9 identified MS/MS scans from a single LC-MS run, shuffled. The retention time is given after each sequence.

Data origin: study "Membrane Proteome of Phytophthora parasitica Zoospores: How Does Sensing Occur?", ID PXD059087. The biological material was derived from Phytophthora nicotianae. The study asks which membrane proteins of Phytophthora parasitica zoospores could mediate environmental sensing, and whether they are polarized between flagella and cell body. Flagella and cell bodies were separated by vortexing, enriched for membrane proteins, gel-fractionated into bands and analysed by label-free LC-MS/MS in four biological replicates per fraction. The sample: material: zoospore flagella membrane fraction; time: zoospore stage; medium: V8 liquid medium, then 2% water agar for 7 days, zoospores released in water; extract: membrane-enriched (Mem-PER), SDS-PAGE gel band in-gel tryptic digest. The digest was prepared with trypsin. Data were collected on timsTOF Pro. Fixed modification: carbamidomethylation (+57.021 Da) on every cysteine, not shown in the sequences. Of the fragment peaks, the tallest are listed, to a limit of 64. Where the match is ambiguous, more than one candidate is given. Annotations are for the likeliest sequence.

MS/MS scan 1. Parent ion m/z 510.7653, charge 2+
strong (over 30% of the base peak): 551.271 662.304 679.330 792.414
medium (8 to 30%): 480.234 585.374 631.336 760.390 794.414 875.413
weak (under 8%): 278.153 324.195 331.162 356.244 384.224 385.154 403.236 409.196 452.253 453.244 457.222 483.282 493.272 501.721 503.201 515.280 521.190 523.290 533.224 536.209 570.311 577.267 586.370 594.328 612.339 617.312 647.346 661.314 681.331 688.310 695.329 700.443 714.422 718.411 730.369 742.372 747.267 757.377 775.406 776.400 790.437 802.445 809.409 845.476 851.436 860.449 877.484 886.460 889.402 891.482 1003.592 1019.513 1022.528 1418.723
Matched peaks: 278.153 is y2+, 324.195 is b3-H2O+, 384.224 is internal LQAA, 409.196 is y3+, 452.253 is b4-H2O+, 480.234 is y4+, 523.290 is b5-H2O+, 551.271 is y5+, 594.328 is b6-H2O+, 612.339 is b6+, 662.304 is y6-NH3+, 679.330 is y6+, 792.414 is y7+, 891.482 is y8+
Putative peptide: EVLQAAMMK
Estimated confidence: 99%
Runners-up: n/a
Eluted at 19.6 min

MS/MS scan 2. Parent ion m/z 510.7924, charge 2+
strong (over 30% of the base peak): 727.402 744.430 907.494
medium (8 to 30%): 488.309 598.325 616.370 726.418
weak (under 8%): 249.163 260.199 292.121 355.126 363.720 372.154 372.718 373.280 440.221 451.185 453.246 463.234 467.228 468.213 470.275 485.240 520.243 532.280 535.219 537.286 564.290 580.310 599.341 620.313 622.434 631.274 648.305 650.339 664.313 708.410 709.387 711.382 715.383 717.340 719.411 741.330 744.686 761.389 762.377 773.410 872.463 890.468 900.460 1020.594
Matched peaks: 249.163 is a2+, 260.199 is y2+, 372.154 is internal QQD, 372.718 is y6++, 373.280 is y3+, 485.240 is internal QQDL, 488.309 is y4+, 535.219 is internal YQQD, 599.341 is y5-NH3+, 616.370 is y5+, 631.274 is b5-NH3+, 648.305 is b5+, 726.418 is y6-H2O+, 727.402 is y6-NH3+, 744.430 is y6+, 761.389 is b6+, 890.468 is y7-NH3+, 907.494 is y7+
Putative peptide: LYQQDLLK
Estimated confidence: 99%
Runners-up: n/a
Eluted at 19.7 min

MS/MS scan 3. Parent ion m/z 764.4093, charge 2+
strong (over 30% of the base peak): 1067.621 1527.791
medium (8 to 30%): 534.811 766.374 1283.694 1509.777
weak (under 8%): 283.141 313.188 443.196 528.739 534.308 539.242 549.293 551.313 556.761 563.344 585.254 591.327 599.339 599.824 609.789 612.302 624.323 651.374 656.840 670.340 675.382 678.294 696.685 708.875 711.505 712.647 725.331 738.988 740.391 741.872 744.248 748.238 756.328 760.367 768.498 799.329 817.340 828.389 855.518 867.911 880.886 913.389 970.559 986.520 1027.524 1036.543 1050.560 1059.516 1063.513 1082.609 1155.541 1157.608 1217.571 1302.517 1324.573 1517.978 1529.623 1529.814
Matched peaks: 443.196 is b4-H2O+, 534.308 is y10++, 768.498 is y7+, 799.329 is b8-H2O+, 817.340 is b8+, 855.518 is y8+, 970.559 is y9+, 1067.621 is y10+, 1155.541 is b11+, 1283.694 is y12+
Putative peptide: LMSEPDSGPIQIIK
Estimated confidence: 99%
Runners-up: n/a
Eluted at 30.0 min

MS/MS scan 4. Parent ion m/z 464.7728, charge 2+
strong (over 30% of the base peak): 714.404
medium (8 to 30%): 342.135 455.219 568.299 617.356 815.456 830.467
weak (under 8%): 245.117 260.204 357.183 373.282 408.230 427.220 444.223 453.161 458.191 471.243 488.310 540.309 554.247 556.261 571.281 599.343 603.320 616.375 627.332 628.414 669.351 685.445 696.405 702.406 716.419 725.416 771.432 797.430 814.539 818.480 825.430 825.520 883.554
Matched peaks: 373.282 is y3+, 408.230 is y7++, 455.219 is internal PEDI, 471.243 is internal EDIL, 488.310 is y4+, 556.261 is b5+, 568.299 is internal PEDIL, 599.343 is y5-H2O+, 617.356 is y5+, 669.351 is b6+, 696.405 is y6-H2O+, 714.404 is y6+, 797.430 is y7-H2O+, 815.456 is y7+
Putative peptide: ITPEDILK
Estimated confidence: 99%
Runners-up: n/a
Eluted at 28.2 min

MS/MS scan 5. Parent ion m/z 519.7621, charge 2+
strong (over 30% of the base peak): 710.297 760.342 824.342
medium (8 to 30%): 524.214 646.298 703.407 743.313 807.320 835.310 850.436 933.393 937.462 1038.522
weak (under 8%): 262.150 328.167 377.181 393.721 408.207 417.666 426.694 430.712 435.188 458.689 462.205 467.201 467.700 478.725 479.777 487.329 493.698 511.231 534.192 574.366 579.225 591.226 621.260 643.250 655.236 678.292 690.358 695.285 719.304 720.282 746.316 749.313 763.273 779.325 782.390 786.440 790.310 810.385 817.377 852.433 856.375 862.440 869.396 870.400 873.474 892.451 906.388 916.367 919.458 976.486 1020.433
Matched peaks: 487.329 is y4+, 534.192 is b5-H2O+, 574.366 is y5+, 703.407 is y6+, 779.325 is b7+, 786.440 is y7-CH4SO+, 850.436 is y7+, 873.474 is y8-CH4SO+, 919.458 is y8-H2O+, 937.462 is y8+, 1038.522 is p+
Putative peptide: TSM(+15.99)ESNLLK
Estimated confidence: 99%
Runners-up: n/a
Probably mixed in: NVNWM(+15.99)DSR [z=2] - 377.181 is y3+, 524.214 is y4+, 710.297 is y5+, 824.342 is y6+
Eluted at 10.7 min

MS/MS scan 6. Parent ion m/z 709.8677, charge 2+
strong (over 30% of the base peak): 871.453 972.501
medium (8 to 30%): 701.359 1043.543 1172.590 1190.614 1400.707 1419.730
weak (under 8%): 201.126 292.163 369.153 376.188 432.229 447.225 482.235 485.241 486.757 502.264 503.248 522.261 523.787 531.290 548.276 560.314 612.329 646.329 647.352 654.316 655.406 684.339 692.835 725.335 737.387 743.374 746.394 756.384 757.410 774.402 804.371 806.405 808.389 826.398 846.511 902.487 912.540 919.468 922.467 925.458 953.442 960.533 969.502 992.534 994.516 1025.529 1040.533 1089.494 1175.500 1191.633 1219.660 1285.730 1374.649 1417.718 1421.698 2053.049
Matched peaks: 201.126 is a2+, 376.188 is b3+, 447.225 is b4+, 486.757 is y9++, 548.276 is b5+, 654.316 is internal PQDAEL, 701.359 is p-NH3++, 756.384 is y7-H2O+, 774.402 is y7+, 871.453 is y8+, 972.501 is y9+, 1025.529 is y10-H2O+, 1043.543 is y10+, 1172.590 is y11-H2O+, 1190.614 is y11+
Putative peptide: DLFATPQDAELAK
Estimated confidence: 99%
Runners-up: n/a
Eluted at 29.8 min

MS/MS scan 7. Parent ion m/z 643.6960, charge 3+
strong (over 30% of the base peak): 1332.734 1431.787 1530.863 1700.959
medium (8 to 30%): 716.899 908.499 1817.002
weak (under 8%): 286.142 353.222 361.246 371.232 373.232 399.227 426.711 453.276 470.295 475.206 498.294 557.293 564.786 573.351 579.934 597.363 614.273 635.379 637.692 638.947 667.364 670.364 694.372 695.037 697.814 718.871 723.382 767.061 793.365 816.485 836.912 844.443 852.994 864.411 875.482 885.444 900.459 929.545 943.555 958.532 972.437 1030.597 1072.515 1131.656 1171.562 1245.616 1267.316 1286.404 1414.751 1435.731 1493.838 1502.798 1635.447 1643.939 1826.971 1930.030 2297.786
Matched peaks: 286.142 is b3+, 361.246 is y3+, 371.232 is a4+, 399.227 is b4+, 498.294 is b5+, 597.363 is b6+, 637.692 is p-H2O+++, 670.364 is b13-NH3++, 908.499 is y17++, 929.545 is y8+, 1030.597 is y9+, 1131.656 is y10+, 1332.734 is y12+, 1414.751 is y13-NH3+, 1431.787 is y13+, 1530.863 is y14+, 1643.939 is y15+, 1700.959 is y16+
Putative peptide: LDGLVVSNTTLSRPDTLK
Estimated confidence: 99%
Runners-up: n/a
Eluted at 27.6 min

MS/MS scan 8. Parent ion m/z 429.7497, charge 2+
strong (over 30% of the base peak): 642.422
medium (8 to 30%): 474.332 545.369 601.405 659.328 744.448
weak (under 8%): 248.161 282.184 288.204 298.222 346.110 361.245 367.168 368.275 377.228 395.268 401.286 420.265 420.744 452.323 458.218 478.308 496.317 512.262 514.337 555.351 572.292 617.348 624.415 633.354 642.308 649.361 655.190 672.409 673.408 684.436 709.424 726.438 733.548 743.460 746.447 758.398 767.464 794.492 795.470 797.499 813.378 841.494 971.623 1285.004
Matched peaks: 248.161 is y2+, 282.184 is internal PAL, 361.245 is y3+, 367.168 is b4-H2O+, 395.268 is internal PALL, 420.744 is p-H2O++, 474.332 is y4+, 496.317 is internal PALLT, 545.369 is y5+, 624.415 is y6-H2O+, 642.422 is y6+, 726.438 is y7-NH3+, 743.460 is y7+
Putative peptide: DTPALLTK
Estimated confidence: 99%
Runners-up: n/a
Eluted at 17.4 min

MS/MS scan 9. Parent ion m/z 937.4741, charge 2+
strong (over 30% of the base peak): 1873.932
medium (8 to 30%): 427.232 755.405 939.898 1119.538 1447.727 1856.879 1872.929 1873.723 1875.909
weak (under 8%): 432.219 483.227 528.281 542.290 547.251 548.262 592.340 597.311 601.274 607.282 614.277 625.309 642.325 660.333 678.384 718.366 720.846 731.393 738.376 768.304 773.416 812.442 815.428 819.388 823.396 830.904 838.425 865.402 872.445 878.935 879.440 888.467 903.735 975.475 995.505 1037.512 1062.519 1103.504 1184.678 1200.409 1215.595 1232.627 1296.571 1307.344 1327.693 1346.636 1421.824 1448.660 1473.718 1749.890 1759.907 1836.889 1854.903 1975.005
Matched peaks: 427.232 is b4+, 432.219 is y4+, 528.281 is b5+, 547.251 is y5+, 625.309 is b6-NH3+, 642.325 is b6+, 660.333 is y6+, 738.376 is b7-NH3+, 755.405 is b7+, 773.416 is y7+, 812.442 is b8+, 830.904 is y16++, 975.475 is y9+, 1062.519 is y10+, 1119.538 is y11+, 1215.595 is y12-NH3+, 1232.627 is y12+, 1327.693 is b13+, 1346.636 is y13+, 1447.727 is y14+, 1759.907 is y17+, 1873.932 is p+
Putative peptide: NVNVTNIGSSDILDGNNK
Estimated confidence: 99%
Runners-up: n/a
Eluted at 28.2 min